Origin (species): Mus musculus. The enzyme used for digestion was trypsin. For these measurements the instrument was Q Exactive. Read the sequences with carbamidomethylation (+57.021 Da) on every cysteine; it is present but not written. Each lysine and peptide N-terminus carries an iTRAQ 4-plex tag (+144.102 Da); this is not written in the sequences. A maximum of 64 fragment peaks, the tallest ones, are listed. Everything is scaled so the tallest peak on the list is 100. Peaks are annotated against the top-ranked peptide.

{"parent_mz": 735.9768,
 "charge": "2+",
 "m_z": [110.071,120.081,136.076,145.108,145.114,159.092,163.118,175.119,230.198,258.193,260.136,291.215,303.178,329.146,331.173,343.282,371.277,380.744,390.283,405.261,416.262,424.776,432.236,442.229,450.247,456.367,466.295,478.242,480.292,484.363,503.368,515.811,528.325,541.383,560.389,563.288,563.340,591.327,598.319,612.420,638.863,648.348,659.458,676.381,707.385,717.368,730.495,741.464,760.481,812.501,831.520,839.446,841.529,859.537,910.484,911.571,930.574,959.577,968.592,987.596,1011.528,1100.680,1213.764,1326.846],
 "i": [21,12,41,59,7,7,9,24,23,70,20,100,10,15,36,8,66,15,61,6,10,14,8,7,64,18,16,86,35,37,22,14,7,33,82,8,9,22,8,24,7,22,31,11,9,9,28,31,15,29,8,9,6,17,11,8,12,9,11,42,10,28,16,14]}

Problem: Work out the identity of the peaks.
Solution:
291.22 y1 +K
390.28 y2 +V
503.37 y3 +L
560.39 y4 +G
659.46 y5 +V
730.50 y6 +A
859.54 y7 +E
930.57 y8 +A
987.60 y9 +G
1100.68 y10 +L
1213.76 y11 +L
258.19 b1 +L
371.28 b2 +L
484.36 b3 +L
541.38 b4 +G
612.42 b5 +A
741.46 b6 +E
812.50 b7 +A
911.57 b8 +V
968.59 b9 +G
841.53 y7-H2O
230.20 a1
343.28 a2
456.37 a3
329.15 internal GAEA
145.11 intact tag

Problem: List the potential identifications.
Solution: LLLGAEAVGLVK
Confidence: very high
Other candidates: none found

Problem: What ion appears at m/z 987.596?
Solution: At m/z 987.596 the ion is y9, which denotes the last 9 residues (GAEAVGLVK), charge 1+.

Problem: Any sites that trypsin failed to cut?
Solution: No missed cleavages.

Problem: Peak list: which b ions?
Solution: b1, b2, b3, b4, b5, b6, b7, b8 and b9.